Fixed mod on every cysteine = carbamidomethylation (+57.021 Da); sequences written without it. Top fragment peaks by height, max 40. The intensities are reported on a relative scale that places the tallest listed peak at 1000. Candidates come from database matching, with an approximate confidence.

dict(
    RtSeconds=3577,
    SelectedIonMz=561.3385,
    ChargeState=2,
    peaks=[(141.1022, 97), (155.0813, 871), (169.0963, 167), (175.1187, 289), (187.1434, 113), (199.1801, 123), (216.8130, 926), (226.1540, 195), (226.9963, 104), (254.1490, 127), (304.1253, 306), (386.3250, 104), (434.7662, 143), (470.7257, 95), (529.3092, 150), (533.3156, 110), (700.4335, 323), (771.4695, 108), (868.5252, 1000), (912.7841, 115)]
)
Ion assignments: 175.1187 (y1 +R); 700.4335 (y6); 771.4695 (y7 +A); 868.5252 (y8 +P); 434.7662 (y8++); 155.0813 (b2 +GP); 254.1490 (b3 +V); 226.1540 (a3); 141.1022 (PA-CO internal); 169.0963 (PA internal)
Proposed peptide: GPVPAGLLIER - 99%
Modifications: none | Error: +1.8 ppm | Explained intensity: 61% | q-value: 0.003 | Protein: Laminin subunit beta 3 (LAMB3, F1MMK1) | Measured neutral mass: 1120.662 Da | Residues whose order the peaks leave open: G1-P2, G6-E10

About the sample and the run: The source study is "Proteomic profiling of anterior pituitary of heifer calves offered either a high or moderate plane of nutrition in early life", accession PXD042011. Sample species: Bos taurus. Sample details: material: anterior pituitary; treatment: high plane of nutrition; time: 21 weeks of age. The enzyme used for digestion was trypsin. Instrument and fragmentation method: Q Exactive HF, HCD.